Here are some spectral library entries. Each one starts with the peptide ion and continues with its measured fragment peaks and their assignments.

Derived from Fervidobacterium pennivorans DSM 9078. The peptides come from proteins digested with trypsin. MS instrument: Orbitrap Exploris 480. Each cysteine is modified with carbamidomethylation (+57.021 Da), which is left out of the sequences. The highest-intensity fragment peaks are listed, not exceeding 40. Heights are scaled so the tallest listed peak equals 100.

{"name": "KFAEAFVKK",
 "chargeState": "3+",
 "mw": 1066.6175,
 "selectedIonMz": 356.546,
 "m_z": [120.081, 129.102, 147.113, 272.136, 286.010, 226.553, 323.687, 573.314, 219.149, 183.149, 244.165, 453.295, 211.145, 287.007, 611.305, 130.086, 191.118, 275.207, 175.119, 231.097, 464.234, 285.010, 303.179, 416.261, 136.075, 374.276, 359.028, 219.114, 201.086, 364.164, 228.169, 308.171, 204.134, 481.285, 521.343, 267.117, 186.124, 563.329, 463.233, 721.425],
 "ab": [100.0, 78.6, 37.3, 29.7, 26.1, 20.9, 19.6, 19.3, 17.6, 17.5, 17.4, 16.5, 14.9, 14.9, 14.5, 14.3, 14.2, 14.1, 13.9, 13.7, 13.7, 13.2, 12.6, 12.2, 11.8, 11.5, 11.4, 10.9, 10.8, 10.2, 9.4, 9.1, 8.9, 8.6, 8.4, 8.0, 8.0, 7.4, 7.3, 6.9],
 "ann": ["F immonium", "y1-H2O", "y1", "", "", "", "", "", "", "", "", "", "", "", "", "y1-NH3", "", "y2", "", "", "", "", "", "", "", "y3", "", "", "", "", "", "", "", "", "y4", "", "", "", "", "y6"]}
P(correct): 0.99

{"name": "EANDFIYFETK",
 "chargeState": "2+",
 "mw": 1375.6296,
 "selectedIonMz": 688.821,
 "m_z": [129.102, 761.379, 136.076, 120.081, 244.093, 147.113, 412.145, 248.160, 173.092, 800.418, 524.271, 646.354, 874.477, 155.081, 199.180, 947.488, 892.514, 297.119, 1020.608, 183.076, 547.285, 130.086, 359.192, 175.119, 201.123, 389.243, 260.196, 418.242, 169.133, 1062.513, 989.493, 201.086, 147.077, 377.202, 230.077, 388.291, 173.055, 185.165, 226.568, 243.143],
 "ab": [100.0, 63.0, 45.6, 42.0, 42.0, 35.7, 35.6, 32.8, 30.9, 30.5, 26.6, 23.5, 22.7, 22.5, 21.9, 21.8, 21.4, 21.4, 19.2, 18.6, 17.6, 17.1, 15.1, 14.9, 14.5, 14.3, 13.4, 13.3, 13.3, 13.1, 12.8, 12.8, 12.2, 12.1, 11.8, 11.5, 11.4, 10.9, 10.9, 10.7],
 "ann": ["y1-H2O", "", "Y immonium", "F immonium", "", "y1", "b4-H2O", "y2", "a2", "y6", "y4", "", "", "", "", "y7", "", "b3-H2O", "", "b2-H2O", "", "y1-NH3", "y3-H2O", "", "", "", "", "", "", "y8", "", "b2", "", "y3", "ND internal", "", "", "", "", ""]}
P(correct): 0.99

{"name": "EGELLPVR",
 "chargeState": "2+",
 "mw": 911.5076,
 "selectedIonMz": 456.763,
 "m_z": [371.241, 129.102, 136.076, 120.081, 484.325, 175.119, 197.129, 148.061, 597.410, 635.327, 226.553, 130.050, 298.104, 147.113, 169.061, 651.312, 272.172, 391.200, 365.184, 130.086, 401.215, 181.097, 283.145, 187.072, 383.192, 354.215, 199.181, 258.143, 185.165, 783.480, 388.255, 292.130, 689.388, 726.451, 316.113, 411.188, 207.112, 129.067, 247.109, 141.066],
 "ab": [100.0, 96.6, 93.4, 88.1, 36.4, 34.2, 28.0, 26.0, 25.4, 23.6, 20.6, 17.1, 15.8, 15.7, 15.0, 14.4, 14.0, 11.2, 10.6, 10.6, 10.2, 9.9, 9.5, 9.3, 9.0, 8.6, 8.2, 8.1, 7.9, 7.9, 7.5, 7.4, 7.4, 7.0, 6.9, 6.6, 6.6, 6.6, 6.3, 6.3],
 "ann": ["y3", "", "", "", "y4", "y1", "", "", "y5", "", "", "", "b3-H2O", "", "b2-H2O", "", "", "", "", "", "", "", "", "b2", "", "y3-NH3", "", "", "", "y7", "", "", "", "y6", "b3", "b4-H2O", "", "", "", ""]}
P(correct): 0.99